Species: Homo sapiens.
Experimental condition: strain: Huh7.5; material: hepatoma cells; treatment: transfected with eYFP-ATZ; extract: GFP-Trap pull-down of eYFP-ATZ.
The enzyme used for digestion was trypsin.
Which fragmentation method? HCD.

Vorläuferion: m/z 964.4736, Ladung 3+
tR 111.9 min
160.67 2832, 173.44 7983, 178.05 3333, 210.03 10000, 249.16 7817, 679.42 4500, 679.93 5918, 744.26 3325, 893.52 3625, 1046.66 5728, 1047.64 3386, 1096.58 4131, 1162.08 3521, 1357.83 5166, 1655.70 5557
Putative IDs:
  YIEYMC(cam)DMVAEEPITPHSKPILVR - low, 60%
  none of these - low, 40%
Observed mass: 2890.399 Da
Ion assignments:
160.67 2832 none, 173.44 7983 none, 178.05 3333 none, 210.03 10000 none, 249.16 7817 a2, 679.42 4500 y12 2+, 679.93 5918 y12 2+ 13C, 744.26 3325 none, 893.52 3625 y16 2+, 1046.66 5728 y9, 1047.64 3386 none, 1096.58 4131 y19 2+, 1162.08 3521 y20 2+, 1357.83 5166 y12, 1655.70 5557 none